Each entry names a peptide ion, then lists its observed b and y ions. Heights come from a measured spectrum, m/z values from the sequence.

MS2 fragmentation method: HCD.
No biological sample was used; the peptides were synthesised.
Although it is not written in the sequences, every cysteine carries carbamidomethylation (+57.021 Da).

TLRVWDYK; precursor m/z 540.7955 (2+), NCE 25
147.113 100 y1
310.176 929 y2
371.240 10 b3
425.203 20 y3
656.388 20 b5
771.415 999 b6
934.478 110 b7

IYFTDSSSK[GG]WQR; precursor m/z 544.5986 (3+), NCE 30
175.119 659 y1
245.132 110 y3++
277.155 529 b2
303.178 360 y2
489.257 999 y3
496.749 350 y7++
554.263 280 y8++
604.786 589 y9++
678.321 829 y10++
731.395 350 y4
759.852 300 y11++
818.427 759 y5
905.459 699 y6
992.491 669 y7
1107.518 629 y8
1208.565 360 y9

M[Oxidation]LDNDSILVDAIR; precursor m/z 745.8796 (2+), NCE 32
175.119 280 y1
261.127 539 b2
288.203 90 y2
359.240 609 y3
376.154 290 b3
474.267 579 y4
490.197 70 b4
573.336 549 y5
605.224 110 b5
686.420 999 y6
692.256 50 b6
799.504 350 y7
805.340 20 b7
886.536 629 y8
1001.563 310 y9
1115.605 420 y10
1230.632 679 y11
1343.717 80 y12